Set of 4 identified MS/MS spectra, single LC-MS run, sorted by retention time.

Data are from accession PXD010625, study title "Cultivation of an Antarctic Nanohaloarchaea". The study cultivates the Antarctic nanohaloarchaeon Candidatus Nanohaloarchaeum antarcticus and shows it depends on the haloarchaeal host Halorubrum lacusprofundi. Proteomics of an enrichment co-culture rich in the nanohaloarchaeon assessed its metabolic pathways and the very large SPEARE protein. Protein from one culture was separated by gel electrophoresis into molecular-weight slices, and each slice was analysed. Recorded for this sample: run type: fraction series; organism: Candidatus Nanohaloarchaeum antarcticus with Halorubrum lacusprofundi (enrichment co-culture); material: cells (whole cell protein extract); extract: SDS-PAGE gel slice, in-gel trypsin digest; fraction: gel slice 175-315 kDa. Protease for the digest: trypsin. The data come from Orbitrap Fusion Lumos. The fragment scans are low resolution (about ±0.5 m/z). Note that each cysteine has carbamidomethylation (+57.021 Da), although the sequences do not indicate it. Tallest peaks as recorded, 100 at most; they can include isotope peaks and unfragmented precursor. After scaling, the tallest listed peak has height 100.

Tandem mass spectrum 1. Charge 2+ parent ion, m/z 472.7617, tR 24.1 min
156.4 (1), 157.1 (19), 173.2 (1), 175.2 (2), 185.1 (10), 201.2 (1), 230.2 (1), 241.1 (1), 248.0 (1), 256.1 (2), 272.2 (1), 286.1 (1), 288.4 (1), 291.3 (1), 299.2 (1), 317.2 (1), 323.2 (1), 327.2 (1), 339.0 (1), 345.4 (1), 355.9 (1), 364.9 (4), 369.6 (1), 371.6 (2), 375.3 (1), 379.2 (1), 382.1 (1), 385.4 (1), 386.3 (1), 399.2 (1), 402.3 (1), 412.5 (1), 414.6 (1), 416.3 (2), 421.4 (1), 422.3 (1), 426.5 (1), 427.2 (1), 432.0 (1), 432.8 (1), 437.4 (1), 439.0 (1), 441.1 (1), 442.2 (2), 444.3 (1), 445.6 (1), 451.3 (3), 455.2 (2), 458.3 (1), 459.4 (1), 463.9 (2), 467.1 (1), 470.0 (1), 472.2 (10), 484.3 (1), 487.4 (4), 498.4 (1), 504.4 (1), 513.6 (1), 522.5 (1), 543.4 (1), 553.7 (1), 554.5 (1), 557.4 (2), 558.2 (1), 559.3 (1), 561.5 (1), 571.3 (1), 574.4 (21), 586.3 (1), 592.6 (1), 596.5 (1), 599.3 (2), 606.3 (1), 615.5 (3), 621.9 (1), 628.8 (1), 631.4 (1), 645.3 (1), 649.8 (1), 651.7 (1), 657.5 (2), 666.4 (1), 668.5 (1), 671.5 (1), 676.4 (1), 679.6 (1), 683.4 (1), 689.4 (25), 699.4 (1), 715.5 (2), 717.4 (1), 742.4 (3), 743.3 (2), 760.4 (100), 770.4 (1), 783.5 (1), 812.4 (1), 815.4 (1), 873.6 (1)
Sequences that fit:
1. AIADSAQIR - 99%
Theoretical neutral mass: 943.5087 Da
Matched intensity: 65%
Ion assignments: 175.2 y1 | 416.3 y3 | 487.4 y4 | 574.4 y5 | 689.4 y6 | 760.4 y7 | 185.1 b2 | 557.4 y5-NH3 | 157.1 a2 or y1-H2O | 463.9 precursor-H2O^2 | 558.2 y5-NH3 13C

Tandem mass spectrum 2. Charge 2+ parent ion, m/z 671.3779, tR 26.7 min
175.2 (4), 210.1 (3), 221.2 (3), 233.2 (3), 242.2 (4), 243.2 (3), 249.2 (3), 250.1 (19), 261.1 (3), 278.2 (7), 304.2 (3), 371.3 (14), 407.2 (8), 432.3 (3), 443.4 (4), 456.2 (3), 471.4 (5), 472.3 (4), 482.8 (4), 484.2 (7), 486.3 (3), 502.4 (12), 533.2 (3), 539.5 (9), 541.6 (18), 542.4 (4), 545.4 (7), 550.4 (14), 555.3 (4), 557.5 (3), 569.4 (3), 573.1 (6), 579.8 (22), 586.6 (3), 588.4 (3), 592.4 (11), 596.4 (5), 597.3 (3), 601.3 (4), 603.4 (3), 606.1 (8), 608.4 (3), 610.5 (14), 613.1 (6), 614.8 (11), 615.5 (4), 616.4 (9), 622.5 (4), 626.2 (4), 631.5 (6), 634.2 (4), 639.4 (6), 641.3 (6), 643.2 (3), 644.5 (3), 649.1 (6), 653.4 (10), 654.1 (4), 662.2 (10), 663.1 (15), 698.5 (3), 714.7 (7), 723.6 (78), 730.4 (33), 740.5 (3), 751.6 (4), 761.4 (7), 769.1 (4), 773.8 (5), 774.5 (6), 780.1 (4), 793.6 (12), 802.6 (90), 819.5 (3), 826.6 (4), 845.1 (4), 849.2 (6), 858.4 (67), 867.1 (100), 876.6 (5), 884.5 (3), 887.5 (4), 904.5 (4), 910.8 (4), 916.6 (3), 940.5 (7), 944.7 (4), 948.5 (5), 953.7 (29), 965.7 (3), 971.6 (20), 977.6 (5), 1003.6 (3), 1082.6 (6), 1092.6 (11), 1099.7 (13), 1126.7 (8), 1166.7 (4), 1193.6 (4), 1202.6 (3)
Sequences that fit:
1. LEQLKNALQER - 99%
Theoretical neutral mass: 1340.7412 Da
Matched intensity: 27%
Ion assignments: 175.2 y1 | 304.2 y2 | 432.3 y3 | 545.4 y4 | 616.4 y5 | 730.4 y6 | 858.4 y7 | 971.6 y8 | 1099.7 y9 | 550.4 y9^2 | 614.8 y10^2 | 371.3 b3 | 953.7 y8-H2O | 541.6 y9-H2O^2 | 606.1 y10-H2O^2 | 698.5 a6 | 662.2 precursor-H2O^2

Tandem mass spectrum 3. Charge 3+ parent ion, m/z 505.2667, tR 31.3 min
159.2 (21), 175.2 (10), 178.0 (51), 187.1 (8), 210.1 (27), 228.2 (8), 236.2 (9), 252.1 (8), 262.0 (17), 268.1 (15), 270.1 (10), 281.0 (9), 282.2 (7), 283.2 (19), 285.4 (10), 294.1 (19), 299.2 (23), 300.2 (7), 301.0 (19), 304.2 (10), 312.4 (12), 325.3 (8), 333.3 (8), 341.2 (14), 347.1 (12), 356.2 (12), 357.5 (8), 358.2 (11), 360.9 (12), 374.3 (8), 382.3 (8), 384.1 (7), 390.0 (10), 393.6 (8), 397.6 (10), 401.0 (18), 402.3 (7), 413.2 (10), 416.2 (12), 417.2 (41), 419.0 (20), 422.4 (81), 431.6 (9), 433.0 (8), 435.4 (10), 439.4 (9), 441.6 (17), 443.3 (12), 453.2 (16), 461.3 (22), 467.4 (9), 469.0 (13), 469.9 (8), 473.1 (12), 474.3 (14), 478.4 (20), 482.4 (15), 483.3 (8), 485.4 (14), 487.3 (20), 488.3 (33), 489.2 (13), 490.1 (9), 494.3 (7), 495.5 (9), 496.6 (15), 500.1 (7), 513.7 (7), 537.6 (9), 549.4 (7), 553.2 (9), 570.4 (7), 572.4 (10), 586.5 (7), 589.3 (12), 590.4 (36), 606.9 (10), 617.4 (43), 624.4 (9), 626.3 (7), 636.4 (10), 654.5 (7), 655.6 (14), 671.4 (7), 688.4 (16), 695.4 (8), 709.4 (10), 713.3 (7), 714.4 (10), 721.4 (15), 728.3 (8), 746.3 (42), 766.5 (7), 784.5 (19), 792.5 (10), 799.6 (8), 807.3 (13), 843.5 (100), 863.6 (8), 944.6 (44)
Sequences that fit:
1. SVGNIVTPEEAIER - 99%
Theoretical neutral mass: 1512.7784 Da
Matched intensity: 34%
Ion assignments: 175.2 y1 | 304.2 y2 | 417.2 y3 | 488.3 y4 | 617.4 y5 | 746.3 y6 | 843.5 y7 | 422.4 y7^2 | 944.6 y8 | 187.1 b2 | 358.2 b4 | 570.4 b6 | 671.4 b7 | 549.4 b11^2 | 341.2 b4-NH3 | 453.2 b5-H2O | 159.2 a2 | 489.2 y4 13C

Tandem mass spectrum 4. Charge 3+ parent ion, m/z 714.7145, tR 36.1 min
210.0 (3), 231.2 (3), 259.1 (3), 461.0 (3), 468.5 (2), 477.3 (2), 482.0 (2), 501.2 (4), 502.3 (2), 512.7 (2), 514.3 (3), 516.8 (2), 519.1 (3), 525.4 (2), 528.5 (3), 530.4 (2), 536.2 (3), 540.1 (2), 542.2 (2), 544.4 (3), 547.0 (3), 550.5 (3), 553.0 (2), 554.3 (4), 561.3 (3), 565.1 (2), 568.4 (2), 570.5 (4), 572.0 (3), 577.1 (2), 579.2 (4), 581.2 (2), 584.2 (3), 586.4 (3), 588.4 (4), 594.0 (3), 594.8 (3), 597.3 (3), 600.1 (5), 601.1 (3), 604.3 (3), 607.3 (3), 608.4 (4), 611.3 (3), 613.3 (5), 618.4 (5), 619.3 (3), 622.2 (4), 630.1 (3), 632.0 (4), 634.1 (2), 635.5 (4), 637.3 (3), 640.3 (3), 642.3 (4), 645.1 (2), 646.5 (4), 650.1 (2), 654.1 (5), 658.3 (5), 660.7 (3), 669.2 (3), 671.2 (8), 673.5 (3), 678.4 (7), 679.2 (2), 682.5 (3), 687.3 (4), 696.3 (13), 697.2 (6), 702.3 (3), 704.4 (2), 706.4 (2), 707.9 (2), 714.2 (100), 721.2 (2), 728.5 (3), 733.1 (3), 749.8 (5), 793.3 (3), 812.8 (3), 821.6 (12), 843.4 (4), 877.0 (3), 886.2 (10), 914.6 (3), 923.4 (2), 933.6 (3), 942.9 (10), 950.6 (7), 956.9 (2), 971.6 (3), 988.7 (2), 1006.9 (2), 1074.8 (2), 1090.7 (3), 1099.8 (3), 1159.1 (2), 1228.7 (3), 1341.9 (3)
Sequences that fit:
1. EELEGSGVLEKQDIIDVLR - 99%
Theoretical neutral mass: 2141.1216 Da
Matched intensity: 21%
Ion assignments: 728.5 y6 | 843.4 y7 | 971.6 y8 | 1099.8 y9 | 550.5 y9^2 | 1228.7 y10 | 1341.9 y11 | 671.2 y11^2 | 721.2 y12^2 | 749.8 y13^2 | 793.3 y14^2 | 821.6 y15^2 | 886.2 y16^2 | 942.9 y17^2 | 259.1 b2 | 501.2 b4 | 645.1 b6 | 702.3 b7 | 914.6 b9 | 586.4 b11^2 | 707.9 b13^2 | 231.2 a2